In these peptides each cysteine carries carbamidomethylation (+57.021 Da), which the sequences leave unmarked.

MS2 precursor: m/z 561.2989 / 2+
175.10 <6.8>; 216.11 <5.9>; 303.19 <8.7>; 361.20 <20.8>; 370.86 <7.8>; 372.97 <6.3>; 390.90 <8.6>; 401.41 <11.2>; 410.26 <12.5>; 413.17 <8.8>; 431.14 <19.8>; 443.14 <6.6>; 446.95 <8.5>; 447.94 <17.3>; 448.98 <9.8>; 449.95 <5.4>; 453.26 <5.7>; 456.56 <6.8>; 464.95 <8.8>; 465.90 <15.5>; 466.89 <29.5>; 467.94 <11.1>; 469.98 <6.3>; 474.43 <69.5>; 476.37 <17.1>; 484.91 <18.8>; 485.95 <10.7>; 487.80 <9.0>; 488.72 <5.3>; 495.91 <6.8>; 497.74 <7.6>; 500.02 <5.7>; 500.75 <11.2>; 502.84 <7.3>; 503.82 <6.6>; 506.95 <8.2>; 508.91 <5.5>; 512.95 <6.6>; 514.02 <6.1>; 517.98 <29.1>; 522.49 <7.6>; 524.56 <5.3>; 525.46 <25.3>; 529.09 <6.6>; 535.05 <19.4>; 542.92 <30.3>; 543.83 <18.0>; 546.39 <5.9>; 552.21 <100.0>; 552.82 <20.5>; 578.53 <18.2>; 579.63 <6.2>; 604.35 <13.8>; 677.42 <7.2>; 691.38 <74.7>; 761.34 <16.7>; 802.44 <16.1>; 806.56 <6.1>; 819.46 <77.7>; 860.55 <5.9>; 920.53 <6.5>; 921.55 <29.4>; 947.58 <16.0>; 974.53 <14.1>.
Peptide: SSKQSKDVSR
Match confidence: high, 99%
Modifications: none; Molecular formula: C44H80N16O18; Source protein: Clathrin light chain (CLTB, A0A6J0TED3); Taxon: Pogona vitticeps; Order not shown by the fragments: S9-R10
Assignments:
ion	m/z
b3	303.19
y3	361.20
y7 2+	410.26
b4-H2O	413.17
b4	431.14
y8 2+ or b9 2+	474.43
y4	476.37
y9 2+	517.98
parent-H2O 2+	552.21
y5	604.35
y6	691.38
b7	761.34
y7-NH3	802.44
y7	819.46
b8	860.55
y8	947.58

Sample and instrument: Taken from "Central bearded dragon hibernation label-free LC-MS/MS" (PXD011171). The sample is from Pogona vitticeps. For digestion, trypsin was used. The mass spectrometer was Orbitrap Fusion Lumos. Expect fragment mass errors of up to 0.5 m/z.